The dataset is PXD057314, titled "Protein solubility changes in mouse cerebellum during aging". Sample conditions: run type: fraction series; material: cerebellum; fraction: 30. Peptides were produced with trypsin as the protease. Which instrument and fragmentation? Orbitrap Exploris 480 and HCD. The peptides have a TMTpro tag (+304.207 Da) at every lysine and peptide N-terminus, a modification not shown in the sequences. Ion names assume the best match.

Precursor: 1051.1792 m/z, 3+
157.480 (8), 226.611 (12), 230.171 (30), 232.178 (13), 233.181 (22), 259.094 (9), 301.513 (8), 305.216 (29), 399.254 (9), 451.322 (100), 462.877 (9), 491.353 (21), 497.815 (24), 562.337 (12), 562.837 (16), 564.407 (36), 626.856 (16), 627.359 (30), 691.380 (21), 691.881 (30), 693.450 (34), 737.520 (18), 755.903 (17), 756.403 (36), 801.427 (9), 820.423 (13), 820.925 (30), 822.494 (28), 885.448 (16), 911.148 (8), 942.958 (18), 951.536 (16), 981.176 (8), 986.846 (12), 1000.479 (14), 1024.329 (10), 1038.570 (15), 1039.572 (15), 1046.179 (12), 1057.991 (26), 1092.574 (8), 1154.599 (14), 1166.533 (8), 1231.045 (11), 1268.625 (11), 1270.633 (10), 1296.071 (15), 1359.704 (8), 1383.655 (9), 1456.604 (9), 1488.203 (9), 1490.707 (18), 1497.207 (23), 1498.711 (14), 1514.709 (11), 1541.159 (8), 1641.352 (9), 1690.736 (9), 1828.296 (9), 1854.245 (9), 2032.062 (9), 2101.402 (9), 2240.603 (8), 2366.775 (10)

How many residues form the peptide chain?
A total of 19 residues.

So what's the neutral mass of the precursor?
By the relation M = (m/z − 1.00728) × 3, M is 3150.516 Da.

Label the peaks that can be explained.
y1 +K 451.322; y2 +I 564.407; y3 +E 693.450; y4 +E 822.494; y5 +E 951.536; y6 +S 1038.570; y8 +DD 1268.625; y9 +D 1383.655; b1 +K 737.520; b4++ +GAE 497.815; b5++ +E 562.337; b6++ +E 626.856; b7++ +E 691.380; b8++ +E 755.903; b9++ +E 820.423; cleaved tag 305.216; b5++ 13C 562.837; b7++ 13C 691.881; y6 13C 1039.572

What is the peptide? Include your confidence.
KGAEEEEEEEDDDSEEEIK
Confidence: 99%